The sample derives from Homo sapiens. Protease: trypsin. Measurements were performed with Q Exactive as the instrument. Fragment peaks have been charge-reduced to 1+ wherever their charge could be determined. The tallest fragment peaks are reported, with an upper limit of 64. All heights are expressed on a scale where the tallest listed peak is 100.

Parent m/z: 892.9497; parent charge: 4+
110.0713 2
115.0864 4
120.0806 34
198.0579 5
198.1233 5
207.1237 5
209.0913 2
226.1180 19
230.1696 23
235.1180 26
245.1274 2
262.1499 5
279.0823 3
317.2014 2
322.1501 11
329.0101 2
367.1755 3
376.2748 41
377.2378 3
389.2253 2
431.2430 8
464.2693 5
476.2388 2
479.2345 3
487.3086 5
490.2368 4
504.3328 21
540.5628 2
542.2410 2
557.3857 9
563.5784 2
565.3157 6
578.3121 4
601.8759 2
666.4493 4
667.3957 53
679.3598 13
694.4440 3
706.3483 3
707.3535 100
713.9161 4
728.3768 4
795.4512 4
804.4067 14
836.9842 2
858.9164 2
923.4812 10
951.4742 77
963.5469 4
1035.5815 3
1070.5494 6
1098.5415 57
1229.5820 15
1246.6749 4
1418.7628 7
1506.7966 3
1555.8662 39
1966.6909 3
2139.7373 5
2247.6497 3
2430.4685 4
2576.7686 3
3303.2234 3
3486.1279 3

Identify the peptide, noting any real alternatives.
[TMT6plex]-SNFEPFFMM[Oxidation]IATPAPHSPWTAAPQYQK[TMT6plex] [confident, 98%]

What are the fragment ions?
y1 376.2748
y2 504.3328
y3 667.3957
y4 795.4512
y6 963.5469
y10 1418.7628
b1 317.2014
b2 431.2430
b3 578.3121
b4 707.3535
b5 804.4067
b6 951.4742
b7 1098.5415
b8 1229.5820
y2-NH3 487.3086
a4 679.3598
a6 923.4812
a7 1070.5494
internal-PQ-CO 198.1233
internal-PH-CO 207.1237
internal-PQ 226.1180
internal-PH 235.1180
internal-PF 245.1274
internal-MM[Oxidation] 279.0823
internal-PHS 322.1501
internal-PAPHS 490.2368
immonium H 110.0713
immonium F 120.0806
cleaved tag 230.1696

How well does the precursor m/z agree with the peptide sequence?
Theory gives m/z 892.9504; the error is then -0.8 ppm.

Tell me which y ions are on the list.
y1, y2, y3, y4, y6 and y10.

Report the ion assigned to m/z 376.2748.
That peak, m/z 376.2748, is y1: the last residue (K), charge 1+.

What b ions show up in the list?
b1, b2, b3, b4, b5, b6, b7 and b8.